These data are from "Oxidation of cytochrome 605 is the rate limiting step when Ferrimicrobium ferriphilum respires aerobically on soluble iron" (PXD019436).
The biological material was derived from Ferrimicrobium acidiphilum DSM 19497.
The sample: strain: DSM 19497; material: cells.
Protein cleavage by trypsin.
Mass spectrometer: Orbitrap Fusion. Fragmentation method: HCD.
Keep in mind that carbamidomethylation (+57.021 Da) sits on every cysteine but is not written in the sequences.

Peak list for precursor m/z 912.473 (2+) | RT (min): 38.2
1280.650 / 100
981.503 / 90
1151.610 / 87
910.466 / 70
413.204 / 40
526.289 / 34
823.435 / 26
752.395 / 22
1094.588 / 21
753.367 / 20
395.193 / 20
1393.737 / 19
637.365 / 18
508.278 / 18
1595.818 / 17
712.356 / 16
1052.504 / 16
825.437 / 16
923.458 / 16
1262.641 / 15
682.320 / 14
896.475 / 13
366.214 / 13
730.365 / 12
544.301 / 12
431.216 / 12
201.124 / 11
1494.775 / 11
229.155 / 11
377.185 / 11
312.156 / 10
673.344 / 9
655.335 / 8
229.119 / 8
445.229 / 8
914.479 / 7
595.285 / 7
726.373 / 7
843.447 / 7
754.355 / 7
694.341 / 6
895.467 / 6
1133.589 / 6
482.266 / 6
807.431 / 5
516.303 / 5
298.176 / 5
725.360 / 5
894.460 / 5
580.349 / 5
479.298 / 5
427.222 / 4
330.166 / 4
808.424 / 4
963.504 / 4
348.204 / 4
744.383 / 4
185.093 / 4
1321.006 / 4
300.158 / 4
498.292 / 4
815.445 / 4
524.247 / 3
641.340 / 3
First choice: EVTTIEGLASADGTLHPL (0.99)
Formula: C79H130N20O29
Protein match: Carbon monoxide dehydrogenase small chain (coxS, A0A0D8FWN7)
Precursor neutral mass: 1822.931 Da
Specificity: one end was not made by the enzyme
Order not fixed by the main ion series: E1-V2, P17-L18
Ions assigned: 201.124 -> a2; 229.119 -> b2; 229.155 -> y2; 300.158 -> IEG internal; 312.156 -> b3-H2O; 330.166 -> b3; 348.204 -> y3-H2O; 366.214 -> y3; 413.204 -> b4-H2O; 431.216 -> b4; 445.229 -> TTIE internal; 479.298 -> y4; 516.303 -> a5; 526.289 -> b5-H2O; 544.301 -> b5; 580.349 -> y5; 637.365 -> y6; 655.335 -> b6-H2O; 673.344 -> b6; 712.356 -> b7-H2O; 730.365 -> b7; 752.395 -> y7; 823.435 -> y8; 825.437 -> b8-H2O; 843.447 -> b8; 896.475 -> b9-H2O; 910.466 -> y9; 914.479 -> b9; 963.504 -> y10-H2O; 981.503 -> y10; 1094.588 -> y11; 1133.589 -> y12-H2O; 1151.610 -> y12; 1262.641 -> y13-H2O; 1280.650 -> y13; 1393.737 -> y14; 1494.775 -> y15